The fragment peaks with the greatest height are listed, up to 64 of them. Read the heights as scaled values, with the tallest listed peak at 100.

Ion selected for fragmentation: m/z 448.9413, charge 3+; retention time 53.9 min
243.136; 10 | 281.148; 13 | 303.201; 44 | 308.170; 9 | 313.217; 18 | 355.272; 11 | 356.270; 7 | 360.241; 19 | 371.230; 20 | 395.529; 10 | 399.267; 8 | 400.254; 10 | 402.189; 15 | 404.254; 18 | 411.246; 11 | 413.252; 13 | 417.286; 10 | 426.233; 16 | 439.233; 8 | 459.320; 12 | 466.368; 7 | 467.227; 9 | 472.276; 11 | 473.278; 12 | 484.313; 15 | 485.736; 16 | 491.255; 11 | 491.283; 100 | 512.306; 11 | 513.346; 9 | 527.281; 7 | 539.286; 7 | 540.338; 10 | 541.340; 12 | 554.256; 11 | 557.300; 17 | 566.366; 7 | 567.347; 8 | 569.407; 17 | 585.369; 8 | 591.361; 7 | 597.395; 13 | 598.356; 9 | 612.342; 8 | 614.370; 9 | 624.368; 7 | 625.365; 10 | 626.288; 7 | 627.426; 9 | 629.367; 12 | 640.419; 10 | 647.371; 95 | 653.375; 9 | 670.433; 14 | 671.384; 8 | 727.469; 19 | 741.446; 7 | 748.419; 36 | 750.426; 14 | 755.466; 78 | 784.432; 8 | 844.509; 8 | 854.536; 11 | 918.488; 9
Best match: IKIEITGVSTVGK
Estimated confidence: firm
Lower-ranked matches: none close
Modified residues: none; Formula: C60H109N15O19; Calculated monoisotopic mass: 1343.8024 Da; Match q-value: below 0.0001; From protein: Lipid/polyisoprenoid-binding YceI-like domain-containing protein (SAMN05444388_101125, A0A1M5FVG6); Protein positions: 37-49; Protein's organism: Flavobacterium johnsoniae
Peak assignments:
| m/z | ion |
|---|---|
| 491.283 | y5 |
| 647.371 | y7 |
| 755.466 | b7 |
| 303.201 | y3 |
| 748.419 | y8 |
| 371.230 | int(KIE) |
| 727.469 | a7 |
| 404.254 | y4 |
| 569.407 | a5 |
| 484.313 | b4 |
| 597.395 | b5 |
| 473.278 | y5-H2O |
| 629.367 | y7-H2O |
| 355.272 | b3 |
| 411.246 | y12+++ |
| 854.536 | b8 |
| 243.136 | int(IE) |

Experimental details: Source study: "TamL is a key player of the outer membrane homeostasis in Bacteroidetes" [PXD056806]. The sample is from Flavobacterium johnsoniae. Peptides were generated by digestion with trypsin. The mass spectrometer used for acquisition was timsTOF Pro.